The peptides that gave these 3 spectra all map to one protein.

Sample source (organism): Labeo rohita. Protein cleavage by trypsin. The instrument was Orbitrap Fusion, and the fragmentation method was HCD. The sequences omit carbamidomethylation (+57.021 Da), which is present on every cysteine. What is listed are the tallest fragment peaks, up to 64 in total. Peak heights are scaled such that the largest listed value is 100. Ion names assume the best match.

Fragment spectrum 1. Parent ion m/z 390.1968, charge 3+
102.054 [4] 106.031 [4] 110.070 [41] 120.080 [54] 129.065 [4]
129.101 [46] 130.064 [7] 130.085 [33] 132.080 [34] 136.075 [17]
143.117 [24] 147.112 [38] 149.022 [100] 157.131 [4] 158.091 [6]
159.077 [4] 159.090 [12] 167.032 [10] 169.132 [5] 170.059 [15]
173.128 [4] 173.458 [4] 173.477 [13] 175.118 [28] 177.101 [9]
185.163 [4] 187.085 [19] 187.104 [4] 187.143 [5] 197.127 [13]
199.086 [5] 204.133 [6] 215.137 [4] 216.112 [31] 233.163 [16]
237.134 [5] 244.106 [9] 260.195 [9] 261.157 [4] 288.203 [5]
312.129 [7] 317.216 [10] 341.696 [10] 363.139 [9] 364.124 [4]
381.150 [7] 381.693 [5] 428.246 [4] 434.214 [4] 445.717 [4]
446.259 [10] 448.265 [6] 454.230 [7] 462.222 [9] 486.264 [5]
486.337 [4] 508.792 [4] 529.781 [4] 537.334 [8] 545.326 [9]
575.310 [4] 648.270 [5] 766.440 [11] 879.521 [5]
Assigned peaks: 147.112 y1 +K; 260.195 y2 +L; 317.216 y3 +G; 446.259 y4 +E; 545.326 y5 +V; 341.696 y6++ +H; 244.106 b2 +GW; 129.101 y1-H2O; 130.085 y1-NH3; 428.246 y4-H2O; 454.230 y8-H2O++; 216.112 a2; 363.139 ENH-H2O internal; 381.150 ENH internal; 102.054 imm. E; 110.070 imm. H; 159.090 imm. W
Suggested sequence: GWENHVEGLK (almost certain)

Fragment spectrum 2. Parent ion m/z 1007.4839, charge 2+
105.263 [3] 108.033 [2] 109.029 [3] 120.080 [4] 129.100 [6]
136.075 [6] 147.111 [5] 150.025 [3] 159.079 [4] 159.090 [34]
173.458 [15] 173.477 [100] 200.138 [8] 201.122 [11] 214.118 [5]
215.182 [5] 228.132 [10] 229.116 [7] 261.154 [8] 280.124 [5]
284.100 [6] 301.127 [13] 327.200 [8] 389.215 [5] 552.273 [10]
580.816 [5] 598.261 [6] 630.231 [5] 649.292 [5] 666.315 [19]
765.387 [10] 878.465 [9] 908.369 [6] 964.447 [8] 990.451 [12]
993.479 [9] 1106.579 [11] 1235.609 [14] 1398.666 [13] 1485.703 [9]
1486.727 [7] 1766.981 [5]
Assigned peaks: 147.111 y1 +K; 261.154 y2 +N; 389.215 y3 +Q; 552.273 y4 +Y; 666.315 y5 +N; 765.387 y6 +V; 878.465 y7 +L; 993.479 y8 +D; 1106.579 y9 +L; 1235.609 y10 +E; 1398.666 y11 +Y; 1485.703 y12 +S; 229.116 b2 +EV; 908.369 b7; 129.100 y1-H2O; 649.292 y5-NH3; 598.261 b5-H2O; 201.122 a2; 214.118 VN internal; 301.127 WN internal; 327.200 LVN internal; 136.075 imm. Y; 159.090 imm. W
Suggested sequence: EVWNSYELDLVNYQNK (almost certain)

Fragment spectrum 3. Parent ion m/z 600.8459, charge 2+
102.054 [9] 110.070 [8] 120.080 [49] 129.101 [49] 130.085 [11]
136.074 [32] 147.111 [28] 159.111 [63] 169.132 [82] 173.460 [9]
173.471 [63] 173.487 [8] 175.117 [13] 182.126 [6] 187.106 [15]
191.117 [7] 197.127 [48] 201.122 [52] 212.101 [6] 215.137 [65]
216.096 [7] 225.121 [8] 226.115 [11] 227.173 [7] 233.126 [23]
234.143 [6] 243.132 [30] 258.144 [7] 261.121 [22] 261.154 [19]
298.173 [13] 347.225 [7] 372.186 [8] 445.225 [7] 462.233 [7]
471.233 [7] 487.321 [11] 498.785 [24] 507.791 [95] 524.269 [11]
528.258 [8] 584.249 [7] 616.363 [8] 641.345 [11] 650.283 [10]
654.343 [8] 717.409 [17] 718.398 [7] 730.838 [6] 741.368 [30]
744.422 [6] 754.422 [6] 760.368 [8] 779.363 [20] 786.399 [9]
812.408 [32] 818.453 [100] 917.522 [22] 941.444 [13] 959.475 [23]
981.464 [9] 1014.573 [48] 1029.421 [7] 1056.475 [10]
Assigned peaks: 147.111 y1 +K; 261.154 y2 +N; 487.321 y4 +LL; 616.363 y5 +E; 717.409 y6 +T; 818.453 y7 +T; 917.522 y8 +V; 1014.573 y9 +P; 507.791 y9++; 187.106 b2 +SV; 129.101 y1-H2O; 130.085 y1-NH3; 498.785 y9-H2O++; 159.111 a2; 298.173 PVT internal; 445.225 TTEL internal; 528.258 PVTTE internal; 641.345 PVTTEL internal; 102.054 imm. E
Suggested sequence: SVPVTTELLNK (almost certain)

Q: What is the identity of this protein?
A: Cytoplasmic dynein 1 heavy chain 1 (ROHU_035598, A0A498LJD8).